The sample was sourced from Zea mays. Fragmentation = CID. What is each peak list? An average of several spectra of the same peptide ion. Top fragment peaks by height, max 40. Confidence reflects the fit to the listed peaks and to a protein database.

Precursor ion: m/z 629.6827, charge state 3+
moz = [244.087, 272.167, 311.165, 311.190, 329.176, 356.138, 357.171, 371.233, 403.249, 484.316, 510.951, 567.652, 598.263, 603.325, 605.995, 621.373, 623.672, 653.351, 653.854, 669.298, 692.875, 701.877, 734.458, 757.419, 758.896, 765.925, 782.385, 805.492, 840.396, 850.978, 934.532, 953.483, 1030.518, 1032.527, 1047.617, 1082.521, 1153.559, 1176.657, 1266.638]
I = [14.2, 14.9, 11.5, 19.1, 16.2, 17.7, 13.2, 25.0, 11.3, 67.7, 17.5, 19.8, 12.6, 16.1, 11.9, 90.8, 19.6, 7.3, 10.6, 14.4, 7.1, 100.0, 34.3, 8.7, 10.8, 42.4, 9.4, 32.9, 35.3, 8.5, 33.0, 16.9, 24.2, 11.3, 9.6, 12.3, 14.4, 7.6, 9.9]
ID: ADGIKPEEIEALHLVPR, 0.99
Modifications: none; Formula: C84H139N23O26; Calculated monoisotopic mass: 1886.0262 Da; Share of listed intensity explained: 89%; Cleavages seen: 15 of 16; Order not fixed by the main ion series: P16-R17
Marked peaks:
  701.877 y12++
  621.373 y5
  484.316 y4
  765.925 y13++
  840.396 b8
  734.458 y6
  934.532 y8
  805.492 y7
  371.233 y3
  567.652 y15+++
  623.672 parent-H2O+++
  311.190 y5++
  356.138 int(PEE)
  953.483 b9
  329.176 a4
  272.167 y2
  669.298 int(PEEIEA)
  1153.559 b11
  244.087 b3
  357.171 b4
  598.263 int(PEEIE)
  1082.521 b10
  605.995 y16+++
  403.249 y7++
  758.896 b14++
  653.854 y11++ iso1
  1266.638 b12
  1047.617 y9
  850.978 y15++
  1176.657 y10
  653.351 y11++
  692.875 y12-H2O++